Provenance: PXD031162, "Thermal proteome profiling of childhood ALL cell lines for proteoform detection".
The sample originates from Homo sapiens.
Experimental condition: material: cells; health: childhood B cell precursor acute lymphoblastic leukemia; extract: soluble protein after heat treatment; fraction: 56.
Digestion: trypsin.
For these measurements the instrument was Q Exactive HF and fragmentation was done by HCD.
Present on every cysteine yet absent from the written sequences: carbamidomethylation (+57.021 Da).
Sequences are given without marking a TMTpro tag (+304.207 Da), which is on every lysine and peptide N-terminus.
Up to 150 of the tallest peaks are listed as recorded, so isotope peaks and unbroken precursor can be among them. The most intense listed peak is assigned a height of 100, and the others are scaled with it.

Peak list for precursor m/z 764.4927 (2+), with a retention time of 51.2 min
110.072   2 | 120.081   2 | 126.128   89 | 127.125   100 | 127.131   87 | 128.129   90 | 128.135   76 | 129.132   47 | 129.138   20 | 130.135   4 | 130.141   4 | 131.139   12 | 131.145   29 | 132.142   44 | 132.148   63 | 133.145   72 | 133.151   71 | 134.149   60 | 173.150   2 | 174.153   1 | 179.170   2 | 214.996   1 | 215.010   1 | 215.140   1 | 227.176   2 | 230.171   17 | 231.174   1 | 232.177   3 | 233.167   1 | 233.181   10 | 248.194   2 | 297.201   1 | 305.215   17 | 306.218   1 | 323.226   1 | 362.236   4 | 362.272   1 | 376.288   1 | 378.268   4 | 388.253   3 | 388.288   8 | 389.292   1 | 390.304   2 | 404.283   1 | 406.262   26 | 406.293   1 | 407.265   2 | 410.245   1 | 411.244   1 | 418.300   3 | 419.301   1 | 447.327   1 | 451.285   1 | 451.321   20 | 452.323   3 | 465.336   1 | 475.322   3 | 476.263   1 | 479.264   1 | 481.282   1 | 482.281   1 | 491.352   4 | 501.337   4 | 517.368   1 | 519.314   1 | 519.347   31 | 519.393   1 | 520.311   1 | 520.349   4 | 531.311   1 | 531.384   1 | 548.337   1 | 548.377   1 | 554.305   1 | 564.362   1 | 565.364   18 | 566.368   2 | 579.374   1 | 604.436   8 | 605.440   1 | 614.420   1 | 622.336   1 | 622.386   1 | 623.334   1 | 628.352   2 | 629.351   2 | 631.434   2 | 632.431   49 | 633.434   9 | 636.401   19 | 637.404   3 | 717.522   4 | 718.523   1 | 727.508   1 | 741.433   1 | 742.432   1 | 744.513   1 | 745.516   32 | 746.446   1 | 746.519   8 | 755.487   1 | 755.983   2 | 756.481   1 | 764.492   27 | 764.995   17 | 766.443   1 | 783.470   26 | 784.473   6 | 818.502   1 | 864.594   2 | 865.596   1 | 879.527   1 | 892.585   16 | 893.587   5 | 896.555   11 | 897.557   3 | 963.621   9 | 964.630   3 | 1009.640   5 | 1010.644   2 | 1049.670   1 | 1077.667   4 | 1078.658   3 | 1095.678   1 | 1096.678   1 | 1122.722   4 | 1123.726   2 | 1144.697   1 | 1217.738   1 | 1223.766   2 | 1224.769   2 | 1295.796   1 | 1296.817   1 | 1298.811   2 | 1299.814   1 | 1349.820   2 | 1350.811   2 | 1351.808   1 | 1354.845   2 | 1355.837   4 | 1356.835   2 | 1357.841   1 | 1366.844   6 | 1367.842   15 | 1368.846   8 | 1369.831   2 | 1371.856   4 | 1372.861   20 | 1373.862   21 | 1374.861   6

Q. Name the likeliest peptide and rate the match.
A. TLLIFANK
Confidence: 0.99
Could also be: n/a

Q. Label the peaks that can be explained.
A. Imm-F (120.081) | tag reporter (126.128) | tag reporter (127.125) | tag reporter (127.131) | tag reporter (128.129) | tag reporter (128.135) | tag reporter (129.132) | tag reporter (129.138) | tag reporter (130.135) | tag reporter (130.141) | tag reporter (131.139) | tag reporter (131.145) | tag reporter (132.142) | tag reporter (132.148) | tag reporter (133.145) | tag reporter (133.151) | tag reporter (134.149) | LL internal (227.176) | cleaved tag (305.215) | cleaved tag iso1 (306.218) | a1 (378.268) | b1 (406.262) | b1 iso1 (407.265) | y1 (451.321) | y1 iso1 (452.323) | a2 (491.352) | b2-H2O (501.337) | b2 (519.347) | b2 iso1 (520.349) | y2-NH3 (548.337) | y2 (565.364) | y2 iso1 (566.368) | a3 (604.436) | a3 iso1 (605.440) | b3-H2O (614.420) | b3 (632.431) | b3 iso1 (633.434) | y3 (636.401) | y3 iso1 (637.404) | a4 (717.522) | a4 iso1 (718.523) | b4-H2O (727.508) | b4 (745.516) | b4 iso1 (746.519) | precursor-H2O^2 (755.487) | precursor-NH3^2 (755.983) | precursor-NH3^2 iso1 (756.481) | precursor^2 (764.492) | precursor^2 iso1 (764.995) | y4-NH3 (766.443) | y4 (783.470) | y4 iso1 (784.473) | a5 (864.594) | a5 iso1 (865.596) | y5-NH3 (879.527) | b5 (892.585) | b5 iso1 (893.587) | y5 (896.555) | y5 iso1 (897.557) | b6 (963.621) | b6 iso1 (964.630) | y6 (1009.640) | y6 iso1 (1010.644) | a7 (1049.670) | b7 (1077.667) | y7 (1122.722) | y7 iso1 (1123.726)

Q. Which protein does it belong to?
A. ADP-ribosylation factor-like protein 2 (ARL2, P36404), residues 119 to 126.